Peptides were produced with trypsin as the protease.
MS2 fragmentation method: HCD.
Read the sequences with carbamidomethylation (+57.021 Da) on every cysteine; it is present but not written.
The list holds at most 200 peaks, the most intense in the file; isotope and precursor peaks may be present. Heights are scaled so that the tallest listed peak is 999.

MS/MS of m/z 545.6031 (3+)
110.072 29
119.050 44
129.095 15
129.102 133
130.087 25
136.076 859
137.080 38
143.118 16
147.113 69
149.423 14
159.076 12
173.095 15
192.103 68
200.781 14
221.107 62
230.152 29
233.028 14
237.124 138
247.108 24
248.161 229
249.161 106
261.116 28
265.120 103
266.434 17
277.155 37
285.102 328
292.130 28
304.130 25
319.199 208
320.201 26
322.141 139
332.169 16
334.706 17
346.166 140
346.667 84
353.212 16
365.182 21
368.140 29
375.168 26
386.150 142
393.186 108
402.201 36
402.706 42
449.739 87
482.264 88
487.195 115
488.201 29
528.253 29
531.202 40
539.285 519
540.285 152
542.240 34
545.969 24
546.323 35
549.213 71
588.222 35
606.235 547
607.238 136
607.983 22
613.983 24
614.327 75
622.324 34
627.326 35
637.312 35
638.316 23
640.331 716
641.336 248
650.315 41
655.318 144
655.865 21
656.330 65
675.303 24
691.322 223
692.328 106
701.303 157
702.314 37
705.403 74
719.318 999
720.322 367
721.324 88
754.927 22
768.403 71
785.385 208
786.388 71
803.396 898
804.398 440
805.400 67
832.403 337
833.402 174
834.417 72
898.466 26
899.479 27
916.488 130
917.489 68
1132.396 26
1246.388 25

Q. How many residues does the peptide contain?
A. It contains 14 residues.

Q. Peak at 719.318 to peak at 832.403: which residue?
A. The difference is 113.085, which corresponds to leucine or isoleucine (L/I), residue mass 113.084.

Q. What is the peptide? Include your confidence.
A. M(ox)HTYGIIYTGYATK (very high, 99%)

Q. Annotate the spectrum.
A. 110.072 = H immonium, 129.102 = y1-H2O+, 130.087 = y1-NH3+, 136.076 = Y immonium, 137.080 = Y immonium 13C, 147.113 = y1+, 159.076 = TG internal, 230.152 = y2-H2O+, 237.124 = TY-CO internal, 247.108 = TY-H2O internal, 248.161 = y2+, 249.161 = IY-CO internal, 265.120 = TY internal, 277.155 = IY internal, 285.102 = b2+, 292.130 = GYA internal, 304.130 = TYG-H2O internal, 319.199 = y3+, 320.201 = y3+ 13C, 322.141 = TYG internal, 368.140 = b3-H2O+, 386.150 = b3+, 402.201 = y7++, 449.739 = y8-H2O++, 482.264 = y4+, 531.202 = b4-H2O+, 539.285 = y5+, 540.285 = y5+ 13C, 542.240 = b5-CH4SO+, 549.213 = b4+, 588.222 = b5-H2O+, 606.235 = b5+, 607.238 = b5+ 13C, 622.324 = y6-H2O+, 640.331 = y6+, 641.336 = y6+ 13C, 655.318 = b6-CH4SO+, 691.322 = a6+, 692.328 = a6+ 13C, 701.303 = b6-H2O+, 719.318 = b6+, 720.322 = b6+ 13C, 721.324 = b6+ 13C2, 768.403 = b7-CH4SO+, 785.385 = y7-H2O+, 786.388 = y7-H2O+ 13C, 803.396 = y7+, 804.398 = y7+ 13C, 805.400 = y7+ 13C2, 832.403 = b7+, 833.402 = b7+ 13C, 898.466 = y8-H2O+, 916.488 = y8+, 917.489 = y8+ 13C

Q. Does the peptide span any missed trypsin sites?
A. Missed cleavages: none.